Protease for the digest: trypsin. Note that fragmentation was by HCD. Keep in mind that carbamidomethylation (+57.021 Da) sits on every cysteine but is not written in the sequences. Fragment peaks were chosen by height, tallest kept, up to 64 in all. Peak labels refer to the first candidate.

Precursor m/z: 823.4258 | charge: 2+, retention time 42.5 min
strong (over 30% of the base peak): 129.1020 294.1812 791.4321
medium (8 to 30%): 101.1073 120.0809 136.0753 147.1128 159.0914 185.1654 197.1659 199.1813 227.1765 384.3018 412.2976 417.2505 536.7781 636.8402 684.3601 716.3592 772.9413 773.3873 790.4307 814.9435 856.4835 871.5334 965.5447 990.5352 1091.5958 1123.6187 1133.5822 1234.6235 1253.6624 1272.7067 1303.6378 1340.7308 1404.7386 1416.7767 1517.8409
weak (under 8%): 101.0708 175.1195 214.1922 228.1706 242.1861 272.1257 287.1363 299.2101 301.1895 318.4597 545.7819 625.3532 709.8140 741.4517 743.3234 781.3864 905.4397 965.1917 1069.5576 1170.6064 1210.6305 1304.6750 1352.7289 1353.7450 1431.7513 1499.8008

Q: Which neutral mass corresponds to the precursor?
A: 1644.837 Da, from (m/z − 1.00728) × 2.

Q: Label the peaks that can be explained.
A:
a1	101.1073
F immonium	120.0809
y1-18	129.1020
Y immonium	136.0753
y1	147.1128
a2	214.1922
b2	242.1861
y2	294.1812
b3	299.2101
a4	384.3018
b4	412.2976
b10-18^2+	536.7781
b10^2+	545.7819
b6-17	625.3532
b7	741.4517
precursor-64^2+	791.4321
b8	856.4835

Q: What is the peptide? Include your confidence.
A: {"KLGLTEVDSM(ox)YVFK": "99%"}

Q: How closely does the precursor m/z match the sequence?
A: A theoretical m/z of 823.4289 puts the error at -3.8 ppm.

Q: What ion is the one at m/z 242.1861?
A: The identity of the m/z 242.1861 peak is b2: the first 2 residues (KL), charge 1+.